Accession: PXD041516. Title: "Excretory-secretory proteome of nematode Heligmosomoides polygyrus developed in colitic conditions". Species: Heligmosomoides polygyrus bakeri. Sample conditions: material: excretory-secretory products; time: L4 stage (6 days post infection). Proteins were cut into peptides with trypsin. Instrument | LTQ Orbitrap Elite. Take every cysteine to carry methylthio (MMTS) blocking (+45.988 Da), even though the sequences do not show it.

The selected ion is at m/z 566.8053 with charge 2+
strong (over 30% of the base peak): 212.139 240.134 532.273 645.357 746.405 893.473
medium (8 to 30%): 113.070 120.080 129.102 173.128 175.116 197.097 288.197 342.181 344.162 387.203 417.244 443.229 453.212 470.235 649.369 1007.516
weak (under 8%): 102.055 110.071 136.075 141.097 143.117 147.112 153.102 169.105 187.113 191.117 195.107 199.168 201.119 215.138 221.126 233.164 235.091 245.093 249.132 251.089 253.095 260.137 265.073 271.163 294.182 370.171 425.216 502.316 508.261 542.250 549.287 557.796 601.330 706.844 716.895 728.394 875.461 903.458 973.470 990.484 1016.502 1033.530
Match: [+26.0157]-VNFTIDEIR 0.80
Neutral mass: 1131.596 Da
What each peak is: 175.116 y1; 417.244 y3; 532.273 y4; 645.357 y5; 746.405 y6; 893.473 y7; 1007.516 y8; 240.134 b2; 387.203 b3; 601.330 b5; 728.394 y6-H2O; 875.461 y7-H2O; 990.484 y8-NH3; 470.235 b4-H2O; 212.139 a2; 557.796 precursor-H2O(2+); 215.138 internal TI; 102.055 immonium E; 120.080 immonium F